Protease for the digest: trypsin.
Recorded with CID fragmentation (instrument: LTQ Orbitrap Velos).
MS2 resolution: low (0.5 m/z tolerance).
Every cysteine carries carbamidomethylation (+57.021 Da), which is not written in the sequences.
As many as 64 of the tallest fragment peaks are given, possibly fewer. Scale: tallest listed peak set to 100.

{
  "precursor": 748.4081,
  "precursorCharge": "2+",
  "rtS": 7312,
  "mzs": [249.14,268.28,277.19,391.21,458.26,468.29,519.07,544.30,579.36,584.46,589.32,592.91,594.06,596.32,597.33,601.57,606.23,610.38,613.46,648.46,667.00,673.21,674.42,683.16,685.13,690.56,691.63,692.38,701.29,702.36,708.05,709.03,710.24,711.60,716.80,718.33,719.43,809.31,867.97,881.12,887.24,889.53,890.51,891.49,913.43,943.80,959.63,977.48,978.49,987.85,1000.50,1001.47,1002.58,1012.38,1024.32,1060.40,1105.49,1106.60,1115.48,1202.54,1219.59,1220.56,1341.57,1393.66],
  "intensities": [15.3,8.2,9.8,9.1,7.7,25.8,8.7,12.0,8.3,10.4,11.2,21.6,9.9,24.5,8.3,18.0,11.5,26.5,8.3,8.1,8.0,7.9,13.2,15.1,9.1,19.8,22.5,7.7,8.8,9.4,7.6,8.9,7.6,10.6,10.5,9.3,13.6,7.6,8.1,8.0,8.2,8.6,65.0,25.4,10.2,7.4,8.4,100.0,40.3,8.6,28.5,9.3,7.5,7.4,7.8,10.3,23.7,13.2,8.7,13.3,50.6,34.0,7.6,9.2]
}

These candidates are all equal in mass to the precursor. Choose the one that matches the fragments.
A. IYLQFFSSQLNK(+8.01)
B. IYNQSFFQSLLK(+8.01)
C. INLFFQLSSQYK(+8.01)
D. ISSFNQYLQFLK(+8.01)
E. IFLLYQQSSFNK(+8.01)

Option B, IYNQSFFQSLLK(+8.01).

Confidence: very high
Fragment annotation:
| m/z | ion |
|---|---|
| 268.28 | y2 |
| 468.29 | y4 |
| 596.32 | y5 |
| 890.51 | y7 |
| 977.48 | y8 |
| 1105.49 | y9 |
| 1219.59 | y10 |
| 610.38 | y10(2+) |
| 277.19 | b2 |
| 391.21 | b3 |
| 519.07 | b4 |
| 606.23 | b5 |
| 1115.48 | b9 |
| 1341.57 | b11 |
| 579.36 | y5-17 |
| 1202.54 | y10-17 |
| 589.32 | b5-17 |
| 249.14 | a2 |
| 597.33 | y5 M+1 |
| 891.49 | y7 M+1 |
| 978.49 | y8 M+1 |
| 1106.60 | y9 M+1 |
| 1220.56 | y10 M+1 |